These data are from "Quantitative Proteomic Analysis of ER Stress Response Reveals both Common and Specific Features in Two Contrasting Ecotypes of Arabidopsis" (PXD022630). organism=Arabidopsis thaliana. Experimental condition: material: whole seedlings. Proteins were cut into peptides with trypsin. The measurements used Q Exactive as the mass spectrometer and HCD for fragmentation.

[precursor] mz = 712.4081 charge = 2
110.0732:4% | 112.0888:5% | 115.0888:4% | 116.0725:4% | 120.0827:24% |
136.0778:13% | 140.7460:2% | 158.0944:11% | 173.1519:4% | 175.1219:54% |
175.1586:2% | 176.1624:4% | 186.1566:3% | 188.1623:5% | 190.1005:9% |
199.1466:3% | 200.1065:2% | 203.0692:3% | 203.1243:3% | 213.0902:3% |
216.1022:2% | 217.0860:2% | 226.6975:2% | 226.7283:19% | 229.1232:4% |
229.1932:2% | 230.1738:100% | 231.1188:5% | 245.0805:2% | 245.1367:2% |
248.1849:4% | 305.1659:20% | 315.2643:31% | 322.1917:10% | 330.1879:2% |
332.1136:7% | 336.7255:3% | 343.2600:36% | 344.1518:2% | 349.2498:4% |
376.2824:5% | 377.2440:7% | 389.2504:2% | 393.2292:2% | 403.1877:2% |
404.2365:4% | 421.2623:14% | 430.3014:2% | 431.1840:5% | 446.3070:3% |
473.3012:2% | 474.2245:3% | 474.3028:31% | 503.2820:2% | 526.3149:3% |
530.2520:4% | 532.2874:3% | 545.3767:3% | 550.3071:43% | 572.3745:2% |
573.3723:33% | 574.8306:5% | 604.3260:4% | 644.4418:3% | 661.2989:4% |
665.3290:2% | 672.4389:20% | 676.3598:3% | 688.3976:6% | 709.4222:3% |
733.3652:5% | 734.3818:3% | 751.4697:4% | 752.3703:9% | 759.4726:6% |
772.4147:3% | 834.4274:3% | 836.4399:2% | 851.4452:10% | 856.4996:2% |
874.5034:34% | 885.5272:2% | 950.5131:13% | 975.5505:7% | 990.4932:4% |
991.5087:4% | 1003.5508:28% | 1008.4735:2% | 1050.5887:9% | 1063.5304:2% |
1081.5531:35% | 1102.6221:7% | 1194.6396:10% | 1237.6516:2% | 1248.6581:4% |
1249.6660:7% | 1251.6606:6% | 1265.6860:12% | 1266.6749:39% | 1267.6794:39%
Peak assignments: y1+ +R (175.1219) | y2+ +F (322.1917) | y3+ +V (421.2623) | y4+ +E (550.3071) | y5+ +D (665.3290) | y6+ +S (752.3703) | y7+ +V (851.4452) | y8+ +V (950.5131) | y9+ +M (1081.5531) | b1+ +(tmt)-I (343.2600) | b2+ +M (474.3028) | b3+ +V (573.3723) | b4+ +V (672.4389) | b5+ +S (759.4726) | b6+ +D (874.5034) | b7+ +E (1003.5508) | b8+ +V (1102.6221) | y1-NH3+ (158.0944) | y2-NH3+ (305.1659) | y3-NH3+ (404.2365) | b6-H2O+ (856.4996) | a1+ (315.2643) | a2+ (446.3070) | a3+ (545.3767) | a4+ (644.4418) | a7+ (975.5505) | internal-VV (199.1466) | internal-SD (203.0692) | internal-MV-CO (203.1243) | internal-DE-CO (217.0860) | internal-EV (229.1232) | internal-MV (231.1188) | internal-DE (245.0805) | internal-MVV (330.1879) | internal-SDE (332.1136) | internal-DEV (344.1518) | internal-VSDE (431.1840) | imm(R-NH3) (112.0888) | imm(F) (120.0827) | tag ion (230.1738)
ID: (tmt)-IMVVSDEVFR
ID confidence: 0.99
Modifications: a TMT 6/10/11-plex tag on the N-terminus; Calculated monoisotopic mass: 1422.7744 Da; Measured neutral mass: 1422.802 Da; Order taken from the database: none